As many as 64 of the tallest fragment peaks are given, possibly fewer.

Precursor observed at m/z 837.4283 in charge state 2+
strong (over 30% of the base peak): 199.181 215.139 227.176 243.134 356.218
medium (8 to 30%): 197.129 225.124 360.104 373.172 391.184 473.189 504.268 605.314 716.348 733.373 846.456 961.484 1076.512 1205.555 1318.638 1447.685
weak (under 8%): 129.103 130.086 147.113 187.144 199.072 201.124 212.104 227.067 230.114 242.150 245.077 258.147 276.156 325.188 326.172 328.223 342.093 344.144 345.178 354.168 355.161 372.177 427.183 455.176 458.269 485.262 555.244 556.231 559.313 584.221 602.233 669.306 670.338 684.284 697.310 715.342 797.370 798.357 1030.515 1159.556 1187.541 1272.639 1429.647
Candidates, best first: {"ILELEDDIQTIS(+27.99)EK": "highly likely, 90%"}
Theoretical neutral mass: 1672.8407 Da; Bond coverage: 12 of 13; Neutral mass: 1672.842 Da
Fragment matches:
129.103	y1-H2O
130.086	y1-NH3
147.113	y1
187.144	internal TI-CO
197.129	internal TI-H2O
199.181	a2
212.104	internal QT-H2O
215.139	internal TI
225.124	internal LE-H2O
227.067	internal ED-H2O
227.176	b2
230.114	internal QT
242.150	internal IQ
243.134	internal LE
245.077	internal ED
258.147	y2-H2O
276.156	y2
328.223	a3
342.093	internal EDD-H2O
344.144	internal DDI
354.168	internal ELE-H2O
356.218	b3
360.104	internal EDD
372.177	internal ELE
373.172	y3-H2O
391.184	y3
473.189	internal LEDD
485.262	internal LELE
504.268	y4
605.314	y5
715.342	y12-H2O^2
716.348	y6-NH3
733.373	y6
846.456	y7
961.484	y8
1076.512	y9
1187.541	y10-H2O
1205.555	y10
1318.638	y11
1447.685	y12

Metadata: The origin of the sample is Homo sapiens. Conditions of this sample: strain: Flp-In T-REx HEK293; material: cell lysate; genotype: stable expression of EGFP-CALCOCO1; treatment: bait: EGFP-CALCOCO1; extract: GFP immunoprecipitate. Enzyme used for proteolysis: trypsin. Fragment spectra were generated by HCD and measured on Q Exactive.